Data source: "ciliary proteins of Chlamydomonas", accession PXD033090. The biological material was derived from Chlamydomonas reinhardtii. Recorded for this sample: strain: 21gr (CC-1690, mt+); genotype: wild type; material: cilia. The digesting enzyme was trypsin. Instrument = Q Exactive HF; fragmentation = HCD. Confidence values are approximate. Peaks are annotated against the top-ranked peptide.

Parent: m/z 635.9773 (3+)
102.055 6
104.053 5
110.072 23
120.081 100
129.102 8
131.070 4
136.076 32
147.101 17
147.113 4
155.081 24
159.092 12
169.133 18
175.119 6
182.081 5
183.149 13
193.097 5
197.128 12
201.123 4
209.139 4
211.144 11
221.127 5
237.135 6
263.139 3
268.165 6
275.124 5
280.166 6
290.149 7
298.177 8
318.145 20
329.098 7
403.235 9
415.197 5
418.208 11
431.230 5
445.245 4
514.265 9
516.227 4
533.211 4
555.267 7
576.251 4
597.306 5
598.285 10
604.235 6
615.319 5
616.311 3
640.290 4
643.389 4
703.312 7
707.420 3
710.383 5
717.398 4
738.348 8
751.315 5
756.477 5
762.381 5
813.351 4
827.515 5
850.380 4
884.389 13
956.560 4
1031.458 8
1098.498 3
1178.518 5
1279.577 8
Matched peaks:
102.055 → immonium E
110.072 → immonium H
120.081 → immonium F
136.076 → immonium Y
155.081 → int. PG
169.133 → int. PV-CO
182.081 → y1
183.149 → a2
197.128 → int. PV
201.123 → int. VT
209.139 → int. HV-CO
211.144 → b2
237.135 → int. HV
263.139 → y2-H2O
268.165 → b3
275.124 → int. HH
280.166 → int. PVT-H2O
298.177 → int. PVT
318.145 → int. PGY
403.235 → a4
415.197 → int. PGYP
418.208 → y3
431.230 → b4
445.245 → int. PVTF
514.265 → int. PGYPV
516.227 → y8 2+
533.211 → int. EEHH
555.267 → y4
598.285 → y15 3+
640.290 → y10 2+
710.383 → b7-H2O
738.348 → y12 2+
813.351 → y6
884.389 → y7
1031.458 → y8
1178.518 → y9
1279.577 → y10
Leading candidate: LPGYPVTFFAEEHHVY, confident, 99%
Modified residues: none
Formula: C93H124N20O24
Theoretical neutral mass: 1904.9097 Da
Mass error: +0.2 ppm
Intensity explained: 74%
Termini: one end was not made by the enzyme